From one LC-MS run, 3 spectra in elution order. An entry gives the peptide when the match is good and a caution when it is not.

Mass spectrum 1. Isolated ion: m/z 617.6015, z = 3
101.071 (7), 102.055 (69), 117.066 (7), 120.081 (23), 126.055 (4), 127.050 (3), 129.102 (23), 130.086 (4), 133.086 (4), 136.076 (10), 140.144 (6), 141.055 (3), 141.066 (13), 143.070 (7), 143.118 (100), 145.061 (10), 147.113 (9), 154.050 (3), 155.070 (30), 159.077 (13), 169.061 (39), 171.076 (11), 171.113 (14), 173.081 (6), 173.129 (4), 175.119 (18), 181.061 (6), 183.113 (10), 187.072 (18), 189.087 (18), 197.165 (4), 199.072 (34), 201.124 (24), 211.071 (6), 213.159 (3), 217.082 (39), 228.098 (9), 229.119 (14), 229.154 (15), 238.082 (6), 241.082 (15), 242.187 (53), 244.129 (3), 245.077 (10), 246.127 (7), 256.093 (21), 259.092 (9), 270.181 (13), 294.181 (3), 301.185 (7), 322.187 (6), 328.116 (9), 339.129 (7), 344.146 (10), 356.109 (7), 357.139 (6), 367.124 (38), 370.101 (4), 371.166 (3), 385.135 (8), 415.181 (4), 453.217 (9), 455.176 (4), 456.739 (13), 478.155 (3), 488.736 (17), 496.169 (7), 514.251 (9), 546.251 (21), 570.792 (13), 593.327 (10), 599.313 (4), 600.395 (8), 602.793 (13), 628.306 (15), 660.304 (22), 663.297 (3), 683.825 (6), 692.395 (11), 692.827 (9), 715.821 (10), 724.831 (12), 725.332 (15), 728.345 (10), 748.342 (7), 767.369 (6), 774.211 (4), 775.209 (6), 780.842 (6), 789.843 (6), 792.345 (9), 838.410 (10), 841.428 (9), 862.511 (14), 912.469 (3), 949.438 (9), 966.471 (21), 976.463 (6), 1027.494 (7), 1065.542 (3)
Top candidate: EGSEEDLDALEH(+57.02)M(+15.99)FR - 0.70; else something else - 0.30
Fragment annotation: 175.119 (y1); 322.187 (y2); 663.297 (y4); 792.345 (y5); 453.217 (y6++); 976.463 (y7); 488.736 (y7++); 546.251 (y8++); 602.793 (y9++); 660.304 (y10++); 724.831 (y11++); 187.072 (b2); 728.345 (y5-CH4SO); 841.428 (y6-CH4SO); 912.469 (y7-CH4SO); 456.739 (y7-CH4SO++); 1027.494 (y8-CH4SO); 514.251 (y8-CH4SO++); 570.792 (y9-CH4SO++); 628.306 (y10-CH4SO++); 692.827 (y11-CH4SO++); 715.821 (y11-H2O++); 780.842 (y12-NH3++); 169.061 (b2-H2O); 256.093 (b3-H2O); 385.135 (b4-H2O); 102.055 (a1); 159.077 (a2); 344.146 (int(DLD)); 415.181 (int(DLDA)); 120.081 (imm(F)); 725.332 (y11++ M+1)

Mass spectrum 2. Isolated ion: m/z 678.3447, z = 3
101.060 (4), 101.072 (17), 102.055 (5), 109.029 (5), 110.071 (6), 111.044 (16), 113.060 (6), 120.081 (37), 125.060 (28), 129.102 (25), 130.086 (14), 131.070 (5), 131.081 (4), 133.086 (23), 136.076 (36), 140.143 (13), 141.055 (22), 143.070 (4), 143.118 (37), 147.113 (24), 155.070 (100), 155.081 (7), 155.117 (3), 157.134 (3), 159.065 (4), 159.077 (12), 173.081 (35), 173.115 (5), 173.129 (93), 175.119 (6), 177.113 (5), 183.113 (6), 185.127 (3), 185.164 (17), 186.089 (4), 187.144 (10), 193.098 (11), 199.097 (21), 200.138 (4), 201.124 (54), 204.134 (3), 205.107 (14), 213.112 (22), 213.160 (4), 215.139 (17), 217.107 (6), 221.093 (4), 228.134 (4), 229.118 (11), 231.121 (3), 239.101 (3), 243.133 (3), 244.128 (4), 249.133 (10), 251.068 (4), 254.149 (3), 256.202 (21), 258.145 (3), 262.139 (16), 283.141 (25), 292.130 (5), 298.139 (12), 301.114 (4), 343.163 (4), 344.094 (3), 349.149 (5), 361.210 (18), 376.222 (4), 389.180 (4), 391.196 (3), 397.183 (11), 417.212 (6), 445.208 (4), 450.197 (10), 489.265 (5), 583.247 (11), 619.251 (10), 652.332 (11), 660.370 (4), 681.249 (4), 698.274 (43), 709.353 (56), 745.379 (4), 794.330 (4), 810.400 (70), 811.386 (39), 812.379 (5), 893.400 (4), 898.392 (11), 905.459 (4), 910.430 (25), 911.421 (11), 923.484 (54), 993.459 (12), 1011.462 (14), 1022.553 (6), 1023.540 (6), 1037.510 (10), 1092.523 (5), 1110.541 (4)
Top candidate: SLPGQNE(+57.02)DLVLTGYQVDK - 0.35; else (+57.02)-SLPGQNEDLVLTGYQVDK - 0.20; else SLPGQNED(+57.02)LVLTGYQVDK - 0.15; else something else - 0.30
Fragment annotation, assuming the first: 147.113 (y1); 262.139 (y2); 361.210 (y3); 489.265 (y4); 652.332 (y5); 709.353 (y6); 810.400 (y7); 923.484 (y8); 1022.553 (y9); 201.124 (b2); 898.392 (b8); 1011.462 (b9); 1110.541 (b10); 129.102 (y1-H2O); 130.086 (y1-NH3); 244.128 (y2-H2O); 183.113 (b2-H2O); 993.459 (b9-H2O); 1092.523 (b10-H2O); 173.129 (a2); 283.141 (int(PGQ)); 343.163 (int(QVD)); 349.149 (int(GYQ)); 391.196 (int(YQV)); 397.183 (int(PGQN)); 450.197 (int(TGYQ)); 583.247 (int(PGQNE(+57.02))); 698.274 (int(PGQNE(+57.02)D)); 101.072 (imm(Q)); 136.076 (imm(Y))

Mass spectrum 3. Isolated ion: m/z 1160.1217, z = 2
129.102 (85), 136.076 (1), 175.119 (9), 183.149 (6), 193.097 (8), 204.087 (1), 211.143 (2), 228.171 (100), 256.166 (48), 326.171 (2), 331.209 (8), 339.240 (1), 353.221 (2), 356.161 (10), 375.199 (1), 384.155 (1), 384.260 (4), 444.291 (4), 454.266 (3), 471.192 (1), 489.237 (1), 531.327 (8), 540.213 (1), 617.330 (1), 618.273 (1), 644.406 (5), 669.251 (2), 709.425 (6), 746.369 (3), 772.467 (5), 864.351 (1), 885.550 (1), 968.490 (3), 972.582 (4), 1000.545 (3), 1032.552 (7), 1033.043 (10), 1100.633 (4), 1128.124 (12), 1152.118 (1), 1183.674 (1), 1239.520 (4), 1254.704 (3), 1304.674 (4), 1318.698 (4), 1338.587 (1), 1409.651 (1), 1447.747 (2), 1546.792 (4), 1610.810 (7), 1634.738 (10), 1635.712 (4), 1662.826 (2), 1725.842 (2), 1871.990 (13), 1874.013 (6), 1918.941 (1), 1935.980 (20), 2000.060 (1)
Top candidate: (+57.02)-VVKPLDYEAM(+15.99)QSLQLSIGVR - 0.70; else something else - 0.30
Fragment annotation: 175.119 (y1); 331.209 (y3); 444.291 (y4); 531.327 (y5); 644.406 (y6); 772.467 (y7); 885.550 (y8); 972.582 (y9); 1100.633 (y10); 1318.698 (y12); 1447.747 (y13); 1610.810 (y14); 1725.842 (y15); 1935.980 (y17); 968.490 (y17++); 1032.552 (y18++); 256.166 (b2); 384.260 (b3); 709.425 (b6); 1183.674 (y11-CH4SO); 1871.990 (y17-CH4SO); 1918.941 (y17-NH3); 1000.545 (y18-CH4SO++); 129.102 (a1); 228.171 (a2); 1128.124 (precursor-CH4SO++); 183.149 (int(PL-CO)); 211.143 (int(PL)); 326.171 (int(PLD)); 339.240 (int(KPL)); 454.266 (int(KPLD)); 489.237 (int(PLDY)); 618.273 (int(PLDYE)); 136.076 (imm(Y))

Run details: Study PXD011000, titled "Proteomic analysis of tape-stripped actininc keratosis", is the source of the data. Material from Homo sapiens was analysed. Experimental condition: material: skin stratum corneum (tape strip); clinical group: actinic keratosis lesion. The protease here was trypsin. Setup: Q Exactive, HCD.